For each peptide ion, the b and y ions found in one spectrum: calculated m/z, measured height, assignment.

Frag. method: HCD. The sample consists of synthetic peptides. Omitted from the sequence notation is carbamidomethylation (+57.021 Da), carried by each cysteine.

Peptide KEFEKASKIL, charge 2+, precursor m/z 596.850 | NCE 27
1. mz:132.102 | ab:1 | ann:y1
2. mz:245.186 | ab:14 | ann:y2
3. mz:258.145 | ab:4 | ann:b2
4. mz:405.213 | ab:3 | ann:b3
5. mz:460.313 | ab:2 | ann:y4
6. mz:468.282 | ab:2 | ann:y8++
7. mz:474.761 | ab:28 | ann:b8++
8. mz:531.303 | ab:100 | ann:b9++
9. mz:532.803 | ab:6 | ann:y9++
10. mz:534.256 | ab:5 | ann:b4
11. mz:659.445 | ab:5 | ann:y6
12. mz:662.351 | ab:6 | ann:b5
13. mz:733.388 | ab:5 | ann:b6
14. mz:788.488 | ab:3 | ann:y7
15. mz:820.420 | ab:8 | ann:b7
16. mz:935.556 | ab:18 | ann:y8
17. mz:948.515 | ab:16 | ann:b8
18. mz:1064.599 | ab:17 | ann:y9

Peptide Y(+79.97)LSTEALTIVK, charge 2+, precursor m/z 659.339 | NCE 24
1. mz:147.113 | ab:9 | ann:y1
2. mz:246.181 | ab:9 | ann:y2
3. mz:357.121 | ab:37 | ann:b2
4. mz:359.265 | ab:6 | ann:y3
5. mz:444.153 | ab:14 | ann:b3
6. mz:460.313 | ab:13 | ann:y4
7. mz:481.282 | ab:2 | ann:y9++
8. mz:545.201 | ab:2 | ann:b4
9. mz:573.397 | ab:7 | ann:y5
10. mz:644.434 | ab:21 | ann:y6
11. mz:674.243 | ab:4 | ann:b5
12. mz:745.280 | ab:5 | ann:b6
13. mz:773.477 | ab:20 | ann:y7
14. mz:858.365 | ab:3 | ann:b7
15. mz:874.524 | ab:31 | ann:y8
16. mz:959.412 | ab:2 | ann:b8
17. mz:961.556 | ab:100 | ann:y9
18. mz:1074.641 | ab:3 | ann:y10
19. mz:1171.565 | ab:2 | ann:b10

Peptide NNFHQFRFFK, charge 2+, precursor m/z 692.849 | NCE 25
1. mz:147.113 | ab:32 | ann:y1
2. mz:229.093 | ab:74 | ann:b2
3. mz:294.181 | ab:26 | ann:y2
4. mz:376.162 | ab:47 | ann:b3
5. mz:441.250 | ab:21 | ann:y3
6. mz:472.728 | ab:5 | ann:b7++
7. mz:505.272 | ab:37 | ann:y7++
8. mz:513.220 | ab:42 | ann:b4
9. mz:546.262 | ab:37 | ann:b8++
10. mz:578.806 | ab:84 | ann:y8++
11. mz:597.351 | ab:26 | ann:y4
12. mz:619.796 | ab:95 | ann:b9++
13. mz:635.828 | ab:42 | ann:y9++
14. mz:641.279 | ab:26 | ann:b5
15. mz:744.419 | ab:53 | ann:y5
16. mz:788.347 | ab:16 | ann:b6
17. mz:872.478 | ab:74 | ann:y6
18. mz:944.449 | ab:16 | ann:b7
19. mz:1009.537 | ab:100 | ann:y7
20. mz:1091.517 | ab:21 | ann:b8
21. mz:1156.605 | ab:32 | ann:y8
22. mz:1238.585 | ab:16 | ann:b9

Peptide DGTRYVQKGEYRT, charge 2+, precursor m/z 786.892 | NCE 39
1. mz:173.056 | ab:5 | ann:b2
2. mz:274.103 | ab:6 | ann:b3
3. mz:276.167 | ab:7 | ann:y2
4. mz:430.204 | ab:16 | ann:b4
5. mz:439.230 | ab:51 | ann:y3
6. mz:503.259 | ab:4 | ann:b9++
7. mz:568.273 | ab:5 | ann:y4
8. mz:593.268 | ab:8 | ann:b5
9. mz:625.294 | ab:19 | ann:y5
10. mz:692.336 | ab:10 | ann:b6
11. mz:727.363 | ab:11 | ann:b12++
12. mz:729.378 | ab:100 | ann:y12++
13. mz:753.389 | ab:19 | ann:y6
14. mz:820.395 | ab:17 | ann:b7
15. mz:881.448 | ab:19 | ann:y7
16. mz:948.490 | ab:7 | ann:b8
17. mz:980.516 | ab:24 | ann:y8
18. mz:1134.554 | ab:21 | ann:b10
19. mz:1143.579 | ab:23 | ann:y9
20. mz:1297.617 | ab:5 | ann:b11

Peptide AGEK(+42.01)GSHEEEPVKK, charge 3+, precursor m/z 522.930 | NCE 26
1. mz:129.066 | ab:21 | ann:b2
2. mz:147.113 | ab:12 | ann:y1
3. mz:236.168 | ab:2 | ann:y4++
4. mz:258.108 | ab:10 | ann:b3
5. mz:275.208 | ab:6 | ann:y2
6. mz:355.167 | ab:6 | ann:b7++
7. mz:419.688 | ab:6 | ann:b8++
8. mz:428.214 | ab:14 | ann:b4
9. mz:429.732 | ab:2 | ann:y7++
10. mz:471.329 | ab:14 | ann:y4
11. mz:484.209 | ab:6 | ann:b9++
12. mz:485.235 | ab:1 | ann:b5
13. mz:498.261 | ab:8 | ann:y8++
14. mz:541.777 | ab:9 | ann:y9++
15. mz:548.731 | ab:10 | ann:b10++
16. mz:570.288 | ab:79 | ann:y10++
17. mz:597.257 | ab:8 | ann:b11++
18. mz:600.372 | ab:5 | ann:y5
19. mz:655.341 | ab:81 | ann:y11++
20. mz:709.326 | ab:2 | ann:b7
21. mz:719.862 | ab:58 | ann:y12++
22. mz:729.414 | ab:7 | ann:y6
23. mz:748.373 | ab:100 | ann:y13++
24. mz:838.369 | ab:1 | ann:b8
25. mz:858.457 | ab:6 | ann:y7
26. mz:967.412 | ab:1 | ann:b9
27. mz:1096.454 | ab:4 | ann:b10
28. mz:1139.569 | ab:1 | ann:y10
29. mz:1292.575 | ab:5 | ann:b12

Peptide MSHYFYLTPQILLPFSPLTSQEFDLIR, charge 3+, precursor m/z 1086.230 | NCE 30
1. mz:175.119 | ab:14 | ann:y1
2. mz:288.203 | ab:4 | ann:y2
3. mz:356.139 | ab:11 | ann:b3
4. mz:401.287 | ab:18 | ann:y3
5. mz:519.202 | ab:11 | ann:b4
6. mz:570.763 | ab:4 | ann:b9++
7. mz:634.792 | ab:31 | ann:b10++
8. mz:659.854 | ab:16 | ann:y11++
9. mz:663.382 | ab:4 | ann:y5
10. mz:666.270 | ab:17 | ann:b5
11. mz:691.334 | ab:45 | ann:b11++
12. mz:703.370 | ab:6 | ann:y12++
13. mz:792.425 | ab:5 | ann:y6
14. mz:825.430 | ab:24 | ann:y14++
15. mz:829.334 | ab:26 | ann:b6
16. mz:881.972 | ab:6 | ann:y15++
17. mz:920.484 | ab:6 | ann:y7
18. mz:942.418 | ab:41 | ann:b7
19. mz:1007.516 | ab:25 | ann:y8
20. mz:1043.465 | ab:100 | ann:b8
21. mz:1108.563 | ab:28 | ann:y9
22. mz:1221.647 | ab:5 | ann:y10
23. mz:1268.577 | ab:35 | ann:b10
24. mz:1318.700 | ab:69 | ann:y11
25. mz:1381.661 | ab:14 | ann:b11
26. mz:1405.732 | ab:19 | ann:y12
27. mz:1494.745 | ab:12 | ann:b12
28. mz:1552.801 | ab:4 | ann:y13
29. mz:1607.829 | ab:6 | ann:b13
30. mz:1649.853 | ab:75 | ann:y14

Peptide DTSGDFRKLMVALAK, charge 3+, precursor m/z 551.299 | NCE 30
1. mz:147.113 | ab:12 | ann:y1
2. mz:217.082 | ab:18 | ann:b2
3. mz:218.150 | ab:8 | ann:y2
4. mz:331.234 | ab:3 | ann:y3
5. mz:402.271 | ab:4 | ann:y4
6. mz:501.340 | ab:3 | ann:y5
7. mz:510.759 | ab:2 | ann:b9++
8. mz:588.868 | ab:26 | ann:y10++
9. mz:632.380 | ab:6 | ann:y6
10. mz:646.381 | ab:5 | ann:y11++
11. mz:661.332 | ab:1 | ann:b12++
12. mz:674.892 | ab:28 | ann:y12++
13. mz:718.408 | ab:100 | ann:y13++
14. mz:745.464 | ab:2 | ann:y7
15. mz:768.932 | ab:2 | ann:y14++
16. mz:907.427 | ab:1 | ann:b8

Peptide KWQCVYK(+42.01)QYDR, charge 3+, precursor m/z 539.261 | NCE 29
1. mz:175.119 | ab:23 | ann:y1
2. mz:290.146 | ab:13 | ann:y2
3. mz:291.138 | ab:2 | ann:y4++
4. mz:302.139 | ab:6 | ann:b4++
5. mz:315.182 | ab:5 | ann:b2
6. mz:351.673 | ab:2 | ann:b5++
7. mz:376.190 | ab:13 | ann:y5++
8. mz:443.240 | ab:11 | ann:b3
9. mz:453.209 | ab:53 | ann:y3
10. mz:457.722 | ab:11 | ann:y6++
11. mz:581.268 | ab:100 | ann:y4
12. mz:587.271 | ab:2 | ann:y8++
13. mz:603.271 | ab:26 | ann:b4
14. mz:702.339 | ab:35 | ann:b5
15. mz:751.373 | ab:70 | ann:y5
16. mz:865.403 | ab:23 | ann:b6
17. mz:914.437 | ab:45 | ann:y6
18. mz:1013.505 | ab:2 | ann:y7
19. mz:1035.508 | ab:4 | ann:b7

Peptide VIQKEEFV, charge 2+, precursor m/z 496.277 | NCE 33
1. mz:118.086 | ab:78 | ann:y1
2. mz:213.160 | ab:73 | ann:b2
3. mz:265.155 | ab:53 | ann:y2
4. mz:341.218 | ab:22 | ann:b3
5. mz:390.200 | ab:3 | ann:y6++
6. mz:394.197 | ab:6 | ann:y3
7. mz:446.742 | ab:10 | ann:y7++
8. mz:523.240 | ab:5 | ann:y4
9. mz:598.356 | ab:17 | ann:b5
10. mz:651.335 | ab:72 | ann:y5
11. mz:727.398 | ab:62 | ann:b6
12. mz:779.393 | ab:100 | ann:y6
13. mz:874.467 | ab:20 | ann:b7
14. mz:892.477 | ab:25 | ann:y7

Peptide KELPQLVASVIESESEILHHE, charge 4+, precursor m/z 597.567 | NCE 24
1. mz:148.060 | ab:3 | ann:y1
2. mz:285.119 | ab:2 | ann:y2
3. mz:298.674 | ab:12 | ann:b5++
4. mz:355.216 | ab:23 | ann:b6++
5. mz:371.229 | ab:7 | ann:b3
6. mz:404.750 | ab:19 | ann:b7++
7. mz:422.178 | ab:3 | ann:y3
8. mz:440.269 | ab:7 | ann:b8++
9. mz:441.546 | ab:3 | ann:y11+++
10. mz:468.282 | ab:2 | ann:b4
11. mz:474.568 | ab:2 | ann:y12+++
12. mz:483.785 | ab:3 | ann:b9++
13. mz:503.579 | ab:2 | ann:y13+++
14. mz:527.258 | ab:4 | ann:y14+++
15. mz:535.262 | ab:3 | ann:y4
16. mz:540.751 | ab:5 | ann:y9++
17. mz:560.281 | ab:7 | ann:y15+++
18. mz:596.340 | ab:31 | ann:b5
19. mz:597.976 | ab:19 | ann:y16+++
20. mz:605.273 | ab:11 | ann:y10++
21. mz:648.346 | ab:2 | ann:y5
22. mz:661.815 | ab:39 | ann:y11++
23. mz:673.013 | ab:3 | ann:y18+++
24. mz:709.424 | ab:42 | ann:b6
25. mz:711.349 | ab:14 | ann:y12++
26. mz:754.865 | ab:48 | ann:y13++
27. mz:777.389 | ab:1 | ann:y6
28. mz:790.384 | ab:100 | ann:y14++
29. mz:808.493 | ab:8 | ann:b7
30. mz:839.918 | ab:28 | ann:y15++
31. mz:864.421 | ab:3 | ann:y7
32. mz:879.530 | ab:2 | ann:b8
33. mz:896.460 | ab:11 | ann:y16++
34. mz:1065.630 | ab:2 | ann:b10
35. mz:1080.496 | ab:3 | ann:y9
36. mz:1209.538 | ab:2 | ann:y10

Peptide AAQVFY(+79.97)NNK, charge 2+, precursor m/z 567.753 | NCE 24
1. mz:143.081 | ab:17 | ann:b2
2. mz:147.113 | ab:19 | ann:y1
3. mz:261.156 | ab:2 | ann:y2
4. mz:271.140 | ab:61 | ann:b3
5. mz:370.208 | ab:20 | ann:b4
6. mz:375.199 | ab:8 | ann:y3
7. mz:383.152 | ab:22 | ann:y5++
8. mz:432.686 | ab:2 | ann:y6++
9. mz:496.716 | ab:30 | ann:y7++
10. mz:517.277 | ab:4 | ann:b5
11. mz:532.234 | ab:7 | ann:y8++
12. mz:618.228 | ab:29 | ann:y4
13. mz:765.297 | ab:100 | ann:y5
14. mz:864.365 | ab:87 | ann:y6
15. mz:992.424 | ab:7 | ann:y7

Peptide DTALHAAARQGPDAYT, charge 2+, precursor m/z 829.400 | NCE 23
1. mz:538.262 | ab:20 | ann:b5
2. mz:629.302 | ab:40 | ann:y12++
3. mz:652.821 | ab:40 | ann:b13++
4. mz:688.339 | ab:40 | ann:b14++
5. mz:769.871 | ab:100 | ann:b15++
6. mz:771.887 | ab:20 | ann:y15++

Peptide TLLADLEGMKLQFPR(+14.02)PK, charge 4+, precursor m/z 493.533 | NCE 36
1. mz:215.139 | ab:75 | ann:b2
2. mz:244.166 | ab:12 | ann:y2
3. mz:511.335 | ab:100 | ann:y4
4. mz:514.324 | ab:17 | ann:y8++
5. mz:608.355 | ab:50 | ann:y10++
6. mz:658.404 | ab:69 | ann:y5
7. mz:672.876 | ab:48 | ann:y11++
8. mz:729.419 | ab:38 | ann:y12++
9. mz:786.462 | ab:84 | ann:y6
10. mz:786.932 | ab:55 | ann:y13++
11. mz:822.451 | ab:45 | ann:y14++
12. mz:899.546 | ab:80 | ann:y7
13. mz:1027.641 | ab:17 | ann:y8